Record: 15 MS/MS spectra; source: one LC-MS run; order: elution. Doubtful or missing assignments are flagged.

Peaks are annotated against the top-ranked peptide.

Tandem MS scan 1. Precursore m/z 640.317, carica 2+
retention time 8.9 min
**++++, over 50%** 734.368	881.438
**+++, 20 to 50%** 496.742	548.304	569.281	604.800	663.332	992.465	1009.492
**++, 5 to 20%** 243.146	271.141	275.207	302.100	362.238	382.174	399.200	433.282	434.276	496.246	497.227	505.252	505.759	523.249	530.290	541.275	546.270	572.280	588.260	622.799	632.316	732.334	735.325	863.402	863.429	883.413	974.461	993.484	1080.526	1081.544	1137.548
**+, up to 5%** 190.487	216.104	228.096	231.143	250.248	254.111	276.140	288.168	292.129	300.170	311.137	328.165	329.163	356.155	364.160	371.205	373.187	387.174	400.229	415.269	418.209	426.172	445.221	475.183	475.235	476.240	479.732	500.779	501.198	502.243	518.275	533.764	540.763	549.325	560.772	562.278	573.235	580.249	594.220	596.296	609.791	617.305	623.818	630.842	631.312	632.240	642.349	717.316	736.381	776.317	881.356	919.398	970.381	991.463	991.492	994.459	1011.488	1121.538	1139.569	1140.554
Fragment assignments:
275.207 y2 +KK
362.238 y3 +S
433.282 y4 +A
548.304 y5 +D
663.332 y6 +D
734.368 y7 +A
881.438 y8 +F
1009.492 y9 +Q
505.252 y9^2
1080.526 y10 +A
1137.548 y11 +G
569.281 y11^2
604.800 y12^2 +A
271.141 b4
399.200 b5 +Q
546.270 b6 +F
617.305 b7 +A
732.334 b8 +D
415.269 y4-H2O
530.290 y5-H2O
863.429 y8-H2O
991.492 y9-H2O
992.465 y9-NH3
496.246 y9-H2O^2
496.742 y9-NH3^2
560.772 y11-NH3^2
382.174 b5-NH3
243.146 a4
371.205 a5
518.275 a6
631.312 prec-H2O^2
302.100 ADD internal
418.209 AQFA internal
Interpretation: AAGAQFADDASKK
Match confidence: 0.75

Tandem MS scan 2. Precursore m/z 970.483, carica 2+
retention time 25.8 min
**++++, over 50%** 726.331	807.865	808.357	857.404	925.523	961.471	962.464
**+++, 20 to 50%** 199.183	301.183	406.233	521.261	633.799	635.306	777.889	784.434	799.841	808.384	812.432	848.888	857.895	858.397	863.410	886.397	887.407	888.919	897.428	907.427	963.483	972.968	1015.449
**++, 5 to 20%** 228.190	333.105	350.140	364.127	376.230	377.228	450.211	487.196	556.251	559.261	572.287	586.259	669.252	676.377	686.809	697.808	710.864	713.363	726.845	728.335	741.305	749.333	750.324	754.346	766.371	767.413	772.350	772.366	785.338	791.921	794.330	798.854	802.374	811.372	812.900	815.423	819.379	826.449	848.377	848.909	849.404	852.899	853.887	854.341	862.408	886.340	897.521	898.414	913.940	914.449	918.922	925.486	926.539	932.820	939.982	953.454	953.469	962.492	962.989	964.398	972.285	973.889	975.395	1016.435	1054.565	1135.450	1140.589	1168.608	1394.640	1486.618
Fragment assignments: nothing assigned
Interpretation: unassigned

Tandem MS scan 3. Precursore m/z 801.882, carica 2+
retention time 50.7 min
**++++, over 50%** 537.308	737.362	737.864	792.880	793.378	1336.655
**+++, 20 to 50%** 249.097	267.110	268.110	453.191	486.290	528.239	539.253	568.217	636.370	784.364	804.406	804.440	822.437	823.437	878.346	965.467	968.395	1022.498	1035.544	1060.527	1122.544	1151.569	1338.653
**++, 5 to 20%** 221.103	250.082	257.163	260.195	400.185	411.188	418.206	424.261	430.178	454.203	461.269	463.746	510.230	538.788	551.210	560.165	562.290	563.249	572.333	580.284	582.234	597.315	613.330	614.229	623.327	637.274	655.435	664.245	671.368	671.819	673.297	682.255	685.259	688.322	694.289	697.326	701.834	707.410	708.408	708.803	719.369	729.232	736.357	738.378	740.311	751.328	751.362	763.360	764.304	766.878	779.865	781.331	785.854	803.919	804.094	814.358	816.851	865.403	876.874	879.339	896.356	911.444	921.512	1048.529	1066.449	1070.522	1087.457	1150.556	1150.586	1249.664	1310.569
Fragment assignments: nothing assigned
Interpretation: not identified

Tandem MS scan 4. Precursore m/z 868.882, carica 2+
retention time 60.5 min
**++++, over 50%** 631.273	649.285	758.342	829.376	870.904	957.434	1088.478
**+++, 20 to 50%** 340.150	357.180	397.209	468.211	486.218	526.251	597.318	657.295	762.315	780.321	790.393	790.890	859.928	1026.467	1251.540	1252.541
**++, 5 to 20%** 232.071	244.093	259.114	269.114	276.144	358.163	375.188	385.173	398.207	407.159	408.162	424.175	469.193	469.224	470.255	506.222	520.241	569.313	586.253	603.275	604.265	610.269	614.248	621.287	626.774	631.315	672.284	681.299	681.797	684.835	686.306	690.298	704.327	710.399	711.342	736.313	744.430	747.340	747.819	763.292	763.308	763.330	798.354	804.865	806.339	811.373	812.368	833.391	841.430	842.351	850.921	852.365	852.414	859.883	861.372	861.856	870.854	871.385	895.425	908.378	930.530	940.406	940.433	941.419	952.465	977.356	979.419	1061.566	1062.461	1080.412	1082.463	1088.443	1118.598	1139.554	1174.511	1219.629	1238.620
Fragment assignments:
397.209 y3 +SYK
526.251 y4 +E
657.295 y5 +M
758.342 y6 +T
829.376 y7 +A
957.434 y8 +Q
1088.478 y9 +M
1251.540 y10 +Y
747.819 y12^2 +NE
357.180 b3 +ELN
486.218 b4 +E
649.285 b5 +Y
780.321 b6 +M
908.378 b7 +Q
979.419 b8 +A
811.373 y7-H2O
940.406 y8-NH3
681.797 y11-H2O^2
340.150 b3-NH3
468.211 b4-H2O
469.193 b4-NH3
631.273 b5-H2O
762.315 b6-H2O
763.292 b6-NH3
1062.461 b9-H2O
621.287 a5
859.883 prec-H2O^2
244.093 NE internal
407.159 NEY internal
520.241 LNEY internal
1252.541 y10 iso1
Interpretation: ELNEYMQATMESYK
Match confidence: 0.75

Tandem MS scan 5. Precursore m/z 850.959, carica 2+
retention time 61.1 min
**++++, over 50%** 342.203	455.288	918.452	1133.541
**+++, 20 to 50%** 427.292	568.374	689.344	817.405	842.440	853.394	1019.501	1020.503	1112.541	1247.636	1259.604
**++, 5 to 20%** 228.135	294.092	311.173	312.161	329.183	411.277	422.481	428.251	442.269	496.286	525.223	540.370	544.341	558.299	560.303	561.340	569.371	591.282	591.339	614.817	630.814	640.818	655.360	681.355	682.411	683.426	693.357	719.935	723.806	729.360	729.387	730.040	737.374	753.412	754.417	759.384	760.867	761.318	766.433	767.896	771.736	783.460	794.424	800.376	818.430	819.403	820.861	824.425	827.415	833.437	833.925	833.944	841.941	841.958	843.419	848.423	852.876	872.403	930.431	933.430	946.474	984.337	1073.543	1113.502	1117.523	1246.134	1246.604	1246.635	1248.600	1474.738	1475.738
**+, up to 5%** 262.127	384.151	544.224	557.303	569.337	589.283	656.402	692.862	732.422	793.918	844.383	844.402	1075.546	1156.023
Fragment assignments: nothing assigned
Interpretation: no confident match

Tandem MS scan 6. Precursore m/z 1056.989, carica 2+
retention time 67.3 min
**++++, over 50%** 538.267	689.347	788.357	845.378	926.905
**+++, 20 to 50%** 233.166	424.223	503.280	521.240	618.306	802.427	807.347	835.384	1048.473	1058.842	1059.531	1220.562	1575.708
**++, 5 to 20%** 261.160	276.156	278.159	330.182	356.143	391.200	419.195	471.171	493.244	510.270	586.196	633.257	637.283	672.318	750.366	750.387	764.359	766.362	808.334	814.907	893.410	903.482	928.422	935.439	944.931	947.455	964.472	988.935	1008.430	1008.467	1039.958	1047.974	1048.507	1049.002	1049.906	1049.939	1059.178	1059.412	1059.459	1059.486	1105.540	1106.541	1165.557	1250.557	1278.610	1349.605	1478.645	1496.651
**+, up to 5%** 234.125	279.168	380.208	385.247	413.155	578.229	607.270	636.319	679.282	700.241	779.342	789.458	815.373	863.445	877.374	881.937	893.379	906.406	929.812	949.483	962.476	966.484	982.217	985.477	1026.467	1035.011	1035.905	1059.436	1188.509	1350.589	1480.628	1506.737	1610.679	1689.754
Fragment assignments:
276.156 y2 +EK
503.280 y4 +NL
618.306 y5 +D
689.347 y6 +A
802.427 y7 +L
903.482 y8 +T
1105.540 y10 +DS
1220.562 y11 +D
1349.605 y12 +E
1478.645 y13 +E
1575.708 y14 +P
788.357 y14^2
1689.754 y15 +N
845.378 y15^2
926.905 y16^2 +Y
261.160 b2 +FI
424.223 b3 +Y
538.267 b4 +N
764.359 b6 +PE
893.410 b7 +E
1008.430 b8 +D
1610.679 b14
672.318 y6-NH3
779.342 y14-H2O^2
521.240 b4-NH3
233.166 a2
510.270 a4
1047.974 prec-H2O^2
1048.473 prec-NH3^2
356.143 PEE internal
391.200 IYN internal
471.171 PEED internal
586.196 PEEDD internal
1106.541 y10 iso1
Interpretation: FIYNPEEDDSTLADNLEK
Match confidence: 0.99

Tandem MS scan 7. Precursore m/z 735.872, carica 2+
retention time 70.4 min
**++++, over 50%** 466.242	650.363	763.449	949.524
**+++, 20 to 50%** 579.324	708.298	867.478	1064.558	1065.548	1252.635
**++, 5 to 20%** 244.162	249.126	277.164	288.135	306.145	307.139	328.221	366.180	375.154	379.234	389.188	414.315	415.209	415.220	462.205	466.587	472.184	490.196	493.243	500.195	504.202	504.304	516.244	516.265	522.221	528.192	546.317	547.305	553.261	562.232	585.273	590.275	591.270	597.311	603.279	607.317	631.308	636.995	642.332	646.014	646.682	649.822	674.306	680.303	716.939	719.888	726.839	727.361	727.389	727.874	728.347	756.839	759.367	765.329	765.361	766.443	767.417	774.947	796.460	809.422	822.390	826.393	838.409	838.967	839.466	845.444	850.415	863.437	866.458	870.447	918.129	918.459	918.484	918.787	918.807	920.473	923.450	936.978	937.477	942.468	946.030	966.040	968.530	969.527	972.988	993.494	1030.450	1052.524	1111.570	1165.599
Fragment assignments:
466.242 y3 +YQR
579.324 y4 +I
650.363 y5 +A
763.449 y6 +I
949.524 y7 +W
1064.558 y8 +D
1165.599 y9 +T
1252.635 y10 +S
306.145 b3 +FAS
522.221 b5 +TD
708.298 b6 +W
288.135 b3-H2O
389.188 b4-H2O
504.202 b5-H2O
680.303 a6
727.361 prec-NH3^2
375.154 ASTD internal
490.196 STDW internal
516.244 TDWI internal
Interpretation: FASTDWIAIYQR
Match confidence: 0.99

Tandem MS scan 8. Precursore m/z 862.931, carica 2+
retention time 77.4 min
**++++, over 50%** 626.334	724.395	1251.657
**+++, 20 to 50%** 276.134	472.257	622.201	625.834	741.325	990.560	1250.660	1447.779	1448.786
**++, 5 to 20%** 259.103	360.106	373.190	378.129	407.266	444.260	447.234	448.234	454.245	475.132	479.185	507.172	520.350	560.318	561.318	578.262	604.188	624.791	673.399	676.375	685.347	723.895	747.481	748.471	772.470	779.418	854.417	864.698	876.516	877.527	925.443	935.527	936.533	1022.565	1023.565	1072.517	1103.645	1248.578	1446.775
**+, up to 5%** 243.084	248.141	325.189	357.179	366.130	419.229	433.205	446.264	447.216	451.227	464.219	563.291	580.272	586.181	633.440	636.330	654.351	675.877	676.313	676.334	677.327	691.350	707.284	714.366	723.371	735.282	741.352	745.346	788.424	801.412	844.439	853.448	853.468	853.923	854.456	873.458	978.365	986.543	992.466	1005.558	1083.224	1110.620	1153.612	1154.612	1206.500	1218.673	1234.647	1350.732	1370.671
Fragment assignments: nothing assigned
Interpretation: not identified

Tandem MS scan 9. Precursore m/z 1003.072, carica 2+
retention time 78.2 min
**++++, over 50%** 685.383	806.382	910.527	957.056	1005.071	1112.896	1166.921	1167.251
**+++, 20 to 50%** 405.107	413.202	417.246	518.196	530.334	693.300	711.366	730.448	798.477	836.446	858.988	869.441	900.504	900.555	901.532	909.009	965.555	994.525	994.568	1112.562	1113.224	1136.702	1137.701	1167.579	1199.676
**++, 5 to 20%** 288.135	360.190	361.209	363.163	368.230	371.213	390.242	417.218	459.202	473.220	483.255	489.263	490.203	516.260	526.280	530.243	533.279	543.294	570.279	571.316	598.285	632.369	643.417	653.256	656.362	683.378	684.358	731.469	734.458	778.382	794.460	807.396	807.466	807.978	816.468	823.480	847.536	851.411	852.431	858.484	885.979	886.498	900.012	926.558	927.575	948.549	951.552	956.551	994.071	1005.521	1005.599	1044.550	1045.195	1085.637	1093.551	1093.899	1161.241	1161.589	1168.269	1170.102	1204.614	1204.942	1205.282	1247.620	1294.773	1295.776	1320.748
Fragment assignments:
361.209 y4
489.263 y6 +GA
685.383 y8 +PV
798.477 y9 +I
926.558 y10 +K
1136.702 y12 +PI
1294.773 y14 +GT
910.527 y19^2
483.255 b5
598.285 b6 +D
711.366 b7 +I
869.441 b9 +GT
1320.748 b13
858.484 b18^2
909.009 b19^2 +T
965.555 b20^2 +L
901.532 y19-H2O^2
851.411 b9-H2O
900.012 b19-H2O^2
900.504 b19-NH3^2
956.551 b20-H2O^2
957.056 b20-NH3^2
994.071 prec-H2O^2
994.568 prec-NH3^2
413.202 PVTD internal
1137.701 y12 iso1
1295.776 y14 iso1
Interpretation: GQPVTDIGTPIKIPVGAATLG
Match confidence: 0.99

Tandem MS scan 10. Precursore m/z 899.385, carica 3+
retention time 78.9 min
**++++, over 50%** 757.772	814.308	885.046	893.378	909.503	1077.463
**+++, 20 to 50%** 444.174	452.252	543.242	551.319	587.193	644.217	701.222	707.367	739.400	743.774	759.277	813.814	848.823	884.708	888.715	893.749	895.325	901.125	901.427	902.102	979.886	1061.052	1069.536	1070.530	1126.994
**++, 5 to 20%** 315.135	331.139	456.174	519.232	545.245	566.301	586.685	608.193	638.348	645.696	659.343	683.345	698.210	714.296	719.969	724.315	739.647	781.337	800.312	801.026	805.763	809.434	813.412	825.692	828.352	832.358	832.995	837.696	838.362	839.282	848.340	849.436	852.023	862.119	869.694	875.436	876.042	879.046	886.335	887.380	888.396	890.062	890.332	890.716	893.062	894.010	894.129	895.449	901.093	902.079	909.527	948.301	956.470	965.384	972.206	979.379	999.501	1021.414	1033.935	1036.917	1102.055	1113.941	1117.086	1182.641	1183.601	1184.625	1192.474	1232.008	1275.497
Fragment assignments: nothing assigned
Interpretation: unassigned

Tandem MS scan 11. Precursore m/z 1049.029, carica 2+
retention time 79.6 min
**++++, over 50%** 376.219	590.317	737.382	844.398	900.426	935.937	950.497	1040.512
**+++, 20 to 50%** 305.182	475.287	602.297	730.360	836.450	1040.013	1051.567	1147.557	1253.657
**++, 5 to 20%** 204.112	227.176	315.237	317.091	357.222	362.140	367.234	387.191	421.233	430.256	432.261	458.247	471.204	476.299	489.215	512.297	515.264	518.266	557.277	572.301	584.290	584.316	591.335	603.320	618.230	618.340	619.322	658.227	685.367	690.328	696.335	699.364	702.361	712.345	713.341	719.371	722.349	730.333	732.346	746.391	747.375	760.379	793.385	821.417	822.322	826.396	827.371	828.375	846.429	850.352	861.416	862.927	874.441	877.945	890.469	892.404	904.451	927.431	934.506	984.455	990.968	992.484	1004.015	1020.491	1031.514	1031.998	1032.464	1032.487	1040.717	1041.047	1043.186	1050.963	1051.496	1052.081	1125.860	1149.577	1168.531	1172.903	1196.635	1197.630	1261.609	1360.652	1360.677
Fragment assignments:
305.182 y3 +TGK
376.219 y4 +A
475.287 y5 +V
590.317 y6 +D
737.382 y7 +F
836.450 y8 +V
950.497 y9 +N
1196.635 y11 +FV
1253.657 y12 +G
900.426 y17^2
935.937 y18^2 +A
992.484 y19^2 +L
227.176 b2 +LL
458.247 b4 +AC(+57.02)
515.264 b5 +G
602.297 b6 +S
730.360 b7 +Q
844.398 b8 +N
1147.557 b11 +GFV
1261.609 b12 +N
1360.677 b13 +V
572.301 y6-H2O
719.371 y7-H2O
927.431 y18-NH3^2
584.290 b6-H2O
712.345 b7-H2O
826.396 b8-H2O
827.371 b8-NH3
702.361 a7
1040.013 prec-H2O^2
1040.512 prec-NH3^2
387.191 DVAT internal
828.375 b8-NH3 iso1
1197.630 y11 iso1
Interpretation: LLAC(+57.02)GSQNGFVNVFDVATGK
Match confidence: 0.75

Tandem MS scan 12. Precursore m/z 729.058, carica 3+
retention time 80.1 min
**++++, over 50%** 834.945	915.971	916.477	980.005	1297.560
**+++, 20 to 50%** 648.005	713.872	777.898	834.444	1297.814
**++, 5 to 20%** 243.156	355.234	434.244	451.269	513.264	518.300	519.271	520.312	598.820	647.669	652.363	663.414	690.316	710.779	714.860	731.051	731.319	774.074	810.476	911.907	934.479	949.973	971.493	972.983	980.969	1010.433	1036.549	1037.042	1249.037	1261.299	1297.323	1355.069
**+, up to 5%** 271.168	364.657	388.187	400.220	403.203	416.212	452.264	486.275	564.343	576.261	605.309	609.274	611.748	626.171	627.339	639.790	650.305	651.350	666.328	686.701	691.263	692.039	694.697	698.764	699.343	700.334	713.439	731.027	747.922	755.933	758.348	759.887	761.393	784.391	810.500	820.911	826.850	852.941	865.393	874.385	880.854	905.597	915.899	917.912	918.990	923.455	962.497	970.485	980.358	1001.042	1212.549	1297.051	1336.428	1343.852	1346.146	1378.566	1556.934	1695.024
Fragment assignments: nothing assigned
Interpretation: unidentified

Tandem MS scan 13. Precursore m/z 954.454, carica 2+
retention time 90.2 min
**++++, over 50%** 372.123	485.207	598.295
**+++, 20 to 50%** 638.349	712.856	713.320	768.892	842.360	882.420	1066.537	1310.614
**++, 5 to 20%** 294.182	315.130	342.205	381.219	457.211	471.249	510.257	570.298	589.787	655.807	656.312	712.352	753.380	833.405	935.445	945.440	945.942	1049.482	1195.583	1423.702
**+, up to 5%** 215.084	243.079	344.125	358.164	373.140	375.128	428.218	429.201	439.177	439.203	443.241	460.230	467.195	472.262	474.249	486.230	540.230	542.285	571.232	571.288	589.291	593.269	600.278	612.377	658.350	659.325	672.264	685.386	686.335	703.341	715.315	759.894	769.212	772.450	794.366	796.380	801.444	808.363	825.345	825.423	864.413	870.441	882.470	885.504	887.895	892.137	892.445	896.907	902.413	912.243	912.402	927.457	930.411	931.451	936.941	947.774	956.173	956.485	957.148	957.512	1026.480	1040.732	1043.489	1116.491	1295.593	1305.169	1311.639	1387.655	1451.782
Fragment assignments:
294.182 y2 +FK
381.219 y3 +S
510.257 y4 +E
638.349 y5 +K
753.380 y6 +D
882.420 y7 +E
1066.537 y9 +IA
1195.583 y10 +E
1310.614 y11 +D
655.807 y11^2
1423.702 y12 +I
712.352 y12^2
768.892 y13^2 +L
833.405 y14^2 +E
243.079 b2 +C(+39.99)V
372.123 b3 +E
485.207 b4 +L
598.295 b5 +I
713.320 b6 +D
842.360 b7 +E
1026.480 b9 +IA
864.413 y7-H2O
935.445 y8-H2O
589.291 y10-H2O^2
589.787 y10-NH3^2
703.341 y12-H2O^2
759.894 y13-H2O^2
467.195 b4-H2O
215.084 a2
344.125 a3
457.211 a4
570.298 a5
945.440 prec-H2O^2
945.942 prec-NH3^2
342.205 VEL internal
429.201 DEIA internal
471.249 ELID internal
656.312 y11^2 iso1
712.856 y12^2 iso1
Interpretation: C(+39.99)VELIDEIAEDKESFK
Match confidence: 0.75

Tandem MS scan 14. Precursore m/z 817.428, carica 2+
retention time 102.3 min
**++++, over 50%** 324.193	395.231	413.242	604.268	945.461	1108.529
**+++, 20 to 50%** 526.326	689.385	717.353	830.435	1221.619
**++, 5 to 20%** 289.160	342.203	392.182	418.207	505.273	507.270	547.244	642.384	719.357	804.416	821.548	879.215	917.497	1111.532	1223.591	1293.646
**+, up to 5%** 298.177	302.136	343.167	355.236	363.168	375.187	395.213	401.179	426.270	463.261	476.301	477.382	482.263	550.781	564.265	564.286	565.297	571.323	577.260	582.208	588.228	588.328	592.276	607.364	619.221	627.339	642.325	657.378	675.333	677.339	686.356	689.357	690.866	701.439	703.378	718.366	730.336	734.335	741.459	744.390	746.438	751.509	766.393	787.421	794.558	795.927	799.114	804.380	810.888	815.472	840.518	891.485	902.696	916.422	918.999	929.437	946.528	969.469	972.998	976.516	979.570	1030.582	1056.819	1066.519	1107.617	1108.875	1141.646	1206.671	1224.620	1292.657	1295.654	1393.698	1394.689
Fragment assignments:
289.160 y2 +NR
418.207 y3 +E
547.244 y4 +E
604.268 y5 +G
717.353 y6 +L
830.435 y7 +L
945.461 y8 +D
1108.529 y9 +Y
1221.619 y10 +I
1292.657 y11 +A
1393.698 y12 +T
342.203 b3 +(+27.99)-VIT
413.242 b4 +A
526.326 b5 +I
689.385 b6 +Y
804.416 b7 +D
917.497 b8 +L
1030.582 b9 +L
401.179 y3-NH3
324.193 b3-H2O
395.231 b4-H2O
392.182 IYD internal
1394.689 y12 iso1
Interpretation: (+27.99)-VITAIYDLLGEENR
Match confidence: 0.90

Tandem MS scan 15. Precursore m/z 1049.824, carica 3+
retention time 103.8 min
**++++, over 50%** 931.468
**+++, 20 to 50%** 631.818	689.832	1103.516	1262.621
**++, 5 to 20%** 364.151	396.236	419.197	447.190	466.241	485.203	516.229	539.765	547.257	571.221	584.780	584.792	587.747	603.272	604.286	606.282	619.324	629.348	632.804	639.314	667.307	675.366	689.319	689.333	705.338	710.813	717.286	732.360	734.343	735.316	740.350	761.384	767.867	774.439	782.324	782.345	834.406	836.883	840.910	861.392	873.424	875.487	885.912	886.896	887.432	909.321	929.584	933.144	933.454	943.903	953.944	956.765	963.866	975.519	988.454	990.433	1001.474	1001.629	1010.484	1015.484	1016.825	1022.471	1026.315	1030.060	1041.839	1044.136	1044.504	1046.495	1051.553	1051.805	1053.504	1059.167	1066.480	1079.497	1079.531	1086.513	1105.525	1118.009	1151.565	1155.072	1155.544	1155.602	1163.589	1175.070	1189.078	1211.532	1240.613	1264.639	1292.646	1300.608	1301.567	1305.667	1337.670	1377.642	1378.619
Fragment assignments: nothing assigned
Interpretation: no peptide assigned

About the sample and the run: Source organism: Adineta vaga. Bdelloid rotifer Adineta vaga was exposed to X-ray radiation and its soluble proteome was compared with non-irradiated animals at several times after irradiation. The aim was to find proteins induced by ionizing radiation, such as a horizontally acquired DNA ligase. Conditions of this sample: material: whole animal soluble protein extract. Peptides were generated by digestion with trypsin. The peptides were measured on timsTOF Pro.